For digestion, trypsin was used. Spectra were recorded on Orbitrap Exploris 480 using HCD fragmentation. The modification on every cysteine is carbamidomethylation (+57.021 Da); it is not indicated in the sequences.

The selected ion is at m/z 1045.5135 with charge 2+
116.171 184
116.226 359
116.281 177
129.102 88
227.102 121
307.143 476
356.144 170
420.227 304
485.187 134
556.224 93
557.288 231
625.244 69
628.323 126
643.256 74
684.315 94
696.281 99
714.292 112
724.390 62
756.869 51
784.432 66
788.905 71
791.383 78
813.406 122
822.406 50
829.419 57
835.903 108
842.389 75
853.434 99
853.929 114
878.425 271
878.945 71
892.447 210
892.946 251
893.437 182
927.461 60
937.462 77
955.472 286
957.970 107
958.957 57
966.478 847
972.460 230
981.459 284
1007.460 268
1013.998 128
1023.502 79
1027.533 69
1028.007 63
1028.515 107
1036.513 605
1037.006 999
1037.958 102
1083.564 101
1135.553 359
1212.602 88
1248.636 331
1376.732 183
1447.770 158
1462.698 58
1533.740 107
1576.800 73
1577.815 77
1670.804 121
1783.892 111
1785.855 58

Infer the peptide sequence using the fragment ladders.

Precursor record: m/z 1045.5135 | charge 2+ | neutral mass 2089.012 Da.

Stepping through the y ions from the C-terminus, beginning from water plus a proton (19.018):
y2 307.143: +288.125 = a gap consistent with C(+57.02) + K
y3 420.227: +113.084 = L/I
y4 557.288: +137.061 = H
y5 628.323: +71.035 = A
y6 791.383: +163.060 = Y
y7 878.425: +87.042 = S
y8 1007.460: +129.035 = E
y9 1135.553: +128.093 = K
y10 1248.636: +113.083 = L/I
y11 1376.732: +128.096 = K
y12 1447.770: +71.038 = A
y13 1576.800: +129.030 = E
From the final y ion to the full peptide (MH+): 513.22 = an unassigned stretch

From the N-terminus, the b series, with one proton (1.007) as its origin:
b(n) 643.256: +642.249 = an unassigned stretch
b(n) 714.292: +71.036 = A
b(n) 842.389: +128.097 = K
b(n) 955.472: +113.083 = L/I
b(n) 1083.564: +128.092 = K
b(n) 1212.602: +129.038 = E
b(n) 1462.698: +250.096 = a gap consistent with S + Y
b(n) 1533.740: +71.042 = A
b(n) 1670.804: +137.064 = H
b(n) 1783.892: +113.088 = L/I
Step from the last b ion to MH+ less water: 288.12 = a gap consistent with C(+57.02) + K

These singly charged ions give only part of the sequence: <513.22>EAKLKESYAHL<288.125>. Mass does not tell L from I, so L stands for either.

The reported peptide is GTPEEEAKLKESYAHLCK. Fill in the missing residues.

GTPEE weighs 513.207, for the gap of 513.22.
C(cam)K weighs 288.126, for the gap of 288.125.
The peptide's calculated mass is 2089.015 Da.

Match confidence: 99%
Peaks accounted for: 129.102 y1-18; 227.102 internal PE; 307.143 y2; 356.144 internal PEE; 420.227 y3; 485.187 internal PEEE; 556.224 internal PEEEA; 557.288 y4; 625.244 b6-18; 628.323 y5; 643.256 b6; 684.315 internal PEEEAK; 696.281 b7-18; 714.292 b7; 724.390 y12(2+); 788.905 y13(2+); 791.383 y6; 835.903 b15(2+); 842.389 b8; 853.434 y14(2+); 853.929 y14(2+)+i; 878.425 y7; 892.447 b16(2+); 892.946 b16(2+)+i; 937.462 b9-18; 955.472 b9; 957.970 y16-17(2+); 966.478 y16(2+); 972.460 b17(2+); 1007.460 y8; 1036.513 parent-18(2+); 1037.006 parent-17(2+); 1083.564 b10; 1135.553 y9; 1212.602 b11; 1248.636 y10; 1376.732 y11; 1447.770 y12; 1462.698 b13; 1533.740 b14; 1576.800 y13; 1577.815 y13+i; 1670.804 b15; 1783.892 b16